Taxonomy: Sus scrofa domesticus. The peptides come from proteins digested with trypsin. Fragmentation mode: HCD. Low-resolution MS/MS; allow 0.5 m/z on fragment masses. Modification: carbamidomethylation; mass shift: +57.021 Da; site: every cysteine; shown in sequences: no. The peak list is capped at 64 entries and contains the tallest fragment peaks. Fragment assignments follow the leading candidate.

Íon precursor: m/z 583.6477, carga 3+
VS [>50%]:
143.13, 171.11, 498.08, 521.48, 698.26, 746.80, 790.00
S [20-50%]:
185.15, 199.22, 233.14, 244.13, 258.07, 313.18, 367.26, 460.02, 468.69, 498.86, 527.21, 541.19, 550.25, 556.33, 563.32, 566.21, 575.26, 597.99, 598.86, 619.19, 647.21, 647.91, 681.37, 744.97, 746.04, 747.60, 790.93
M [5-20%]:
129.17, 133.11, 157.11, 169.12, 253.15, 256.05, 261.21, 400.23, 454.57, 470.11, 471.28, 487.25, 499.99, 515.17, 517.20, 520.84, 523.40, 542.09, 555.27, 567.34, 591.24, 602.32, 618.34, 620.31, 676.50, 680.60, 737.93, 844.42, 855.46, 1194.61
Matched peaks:
y1-H2O: 129.17
a2: 143.13
b2: 171.11
y2: 244.13
b3: 258.07
y13+++: 498.08
y14+++ or a6: 527.21
b6: 555.27
y5: 563.32
y10++: 597.99
y11++: 647.21
y6: 676.50
y12++: 698.26
y13++: 746.80
y14++: 790.00
y10: 1194.61
ID: GLSPTVFQDKLMSTPK (99%)
Modifications: none
Calculated monoisotopic mass: 1747.9179 Da
Precursor error: +1.9 ppm
Intensity explained: 38%
Cleavages seen: 8 of 15
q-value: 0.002
Taxon: Sus scrofa
Precursor neutral mass: 1747.921 Da